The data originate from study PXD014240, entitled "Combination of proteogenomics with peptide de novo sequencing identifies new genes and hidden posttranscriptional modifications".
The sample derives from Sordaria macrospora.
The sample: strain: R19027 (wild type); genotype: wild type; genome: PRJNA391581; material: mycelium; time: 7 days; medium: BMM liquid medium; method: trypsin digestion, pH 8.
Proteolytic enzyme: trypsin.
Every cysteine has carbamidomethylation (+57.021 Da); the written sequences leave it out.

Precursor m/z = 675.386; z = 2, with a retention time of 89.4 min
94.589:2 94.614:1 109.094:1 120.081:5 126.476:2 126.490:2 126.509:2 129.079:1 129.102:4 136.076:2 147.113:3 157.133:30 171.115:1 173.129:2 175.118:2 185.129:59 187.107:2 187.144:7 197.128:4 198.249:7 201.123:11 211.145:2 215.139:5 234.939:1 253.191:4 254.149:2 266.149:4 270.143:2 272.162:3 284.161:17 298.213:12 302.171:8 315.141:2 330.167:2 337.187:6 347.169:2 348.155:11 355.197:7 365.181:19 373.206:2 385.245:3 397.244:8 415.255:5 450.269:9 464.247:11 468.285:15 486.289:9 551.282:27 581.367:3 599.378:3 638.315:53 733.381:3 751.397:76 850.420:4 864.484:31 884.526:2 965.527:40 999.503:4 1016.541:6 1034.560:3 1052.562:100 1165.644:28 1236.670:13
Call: LAISTILSSVW[+31.9898]K
Confidence in the match: 0.90
Formula: C62H104N14O19; Monoisotopic mass: 1348.7602 Da; Share of listed intensity explained: 87%; Bond coverage: 11 of 11; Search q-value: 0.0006; Source protein: Histidine biosynthesis trifunctional protein (SMACR_02870, A0A8S8ZWA6); Residues: 191-202; Protein's organism: Sordaria macrospora; Observed mass: 1348.757 Da
Peak labels:
94.589 2 ?
94.614 1 ?
109.094 1 ?
120.081 5 ?
126.476 2 ?
126.490 2 ?
126.509 2 ?
129.079 1 ?
129.102 4 y1-H2O
136.076 2 ?
147.113 3 y1
157.133 30 a2
171.115 1 ?
173.129 2 IS-CO internal
175.118 2 ?
185.129 59 b2
187.107 2 SV internal
187.144 7 TI-CO internal
197.128 4 TI-H2O internal
198.249 7 ?
201.123 11 IS internal
211.145 2 ?
215.139 5 TI internal
234.939 1 ?
253.191 4 ?
254.149 2 AIS-H2O internal
266.149 4 ?
270.143 2 ?
272.162 3 AIS internal
284.161 17 IST-H2O internal
298.213 12 b3
302.171 8 IST internal
315.141 2 ?
330.167 2 ?
337.187 6 ?
347.169 2 y2-H2O
348.155 11 y2-NH3
355.197 7 ?
365.181 19 y2
373.206 2 AIST internal
385.245 3 b4
397.244 8 ?
415.255 5 ISTI internal
450.269 9 ?
464.247 11 y3
468.285 15 b5-H2O
486.289 9 b5
551.282 27 y4
581.367 3 b6-H2O
599.378 3 b6
638.315 53 y5
733.381 3 y6-H2O
751.397 76 y6
850.420 4 ?
864.484 31 y7
884.526 2 ?
965.527 40 y8
999.503 4 ?
1016.541 6 ?
1034.560 3 y9-H2O
1052.562 100 y9
1165.644 28 y10
1236.670 13 y11